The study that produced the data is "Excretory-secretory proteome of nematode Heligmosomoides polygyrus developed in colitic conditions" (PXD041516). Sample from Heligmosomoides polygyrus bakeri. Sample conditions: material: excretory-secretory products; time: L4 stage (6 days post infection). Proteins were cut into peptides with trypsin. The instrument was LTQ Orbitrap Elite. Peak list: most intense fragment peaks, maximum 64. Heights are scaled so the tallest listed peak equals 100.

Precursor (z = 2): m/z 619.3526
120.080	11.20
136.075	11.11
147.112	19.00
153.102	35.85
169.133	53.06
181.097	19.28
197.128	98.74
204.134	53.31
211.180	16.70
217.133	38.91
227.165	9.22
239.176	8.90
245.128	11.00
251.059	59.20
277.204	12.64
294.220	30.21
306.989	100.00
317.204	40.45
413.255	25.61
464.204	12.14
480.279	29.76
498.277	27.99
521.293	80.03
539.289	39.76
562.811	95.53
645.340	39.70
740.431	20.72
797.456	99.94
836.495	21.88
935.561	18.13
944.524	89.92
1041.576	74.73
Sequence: [Delta:H(2)C(2)]-LGPFGFLYLGK
Certainty: favoured, 80%
Measured neutral mass: 1236.691 Da
Fragment assignments:
120.080	11.20 F immonium
136.075	11.11 Y immonium
147.112	19.00 y1
153.102	35.85 ?
169.133	53.06 a2
181.097	19.28 ?
197.128	98.74 b2
204.134	53.31 y2
211.180	16.70 ?
217.133	38.91 int. PF-CO
227.165	9.22 ?
239.176	8.90 ?
245.128	11.00 int. PF
251.059	59.20 ?
277.204	12.64 ?
294.220	30.21 ?
306.989	100.00 ?
317.204	40.45 ?
413.255	25.61 ?
464.204	12.14 ?
480.279	29.76 y4
498.277	27.99 b5
521.293	80.03 y9^2
539.289	39.76 ?
562.811	95.53 ?
645.340	39.70 b6
740.431	20.72 y6
797.456	99.94 y7
836.495	21.88 ?
935.561	18.13 ?
944.524	89.92 y8
1041.576	74.73 y9